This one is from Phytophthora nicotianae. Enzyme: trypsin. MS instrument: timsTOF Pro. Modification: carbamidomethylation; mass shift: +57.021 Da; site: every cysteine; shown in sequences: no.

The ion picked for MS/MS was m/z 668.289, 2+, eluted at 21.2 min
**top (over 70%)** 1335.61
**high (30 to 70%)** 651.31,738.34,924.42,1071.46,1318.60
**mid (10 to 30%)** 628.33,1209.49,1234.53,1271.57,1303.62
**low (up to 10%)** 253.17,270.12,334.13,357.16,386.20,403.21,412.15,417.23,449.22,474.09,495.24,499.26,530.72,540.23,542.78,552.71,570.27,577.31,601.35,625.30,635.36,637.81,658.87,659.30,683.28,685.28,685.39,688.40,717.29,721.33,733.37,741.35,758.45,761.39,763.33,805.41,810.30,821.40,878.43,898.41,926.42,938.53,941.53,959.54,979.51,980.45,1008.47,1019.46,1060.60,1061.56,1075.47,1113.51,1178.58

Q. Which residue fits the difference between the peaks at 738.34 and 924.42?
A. The step is 186.08; tryptophan (W) has residue mass 186.08 and matches it.

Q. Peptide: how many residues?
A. 10 residues.

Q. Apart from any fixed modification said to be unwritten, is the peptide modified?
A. Yes, modified as follows: oxidation on M3.

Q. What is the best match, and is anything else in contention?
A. TYM[Oxidation]WSPYTDR
Probability: 0.99

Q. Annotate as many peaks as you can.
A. {"1071.46": "y8", "651.31": "y5", "738.34": "y6", "924.42": "y7", "1234.53": "y9", "412.15": "b3"}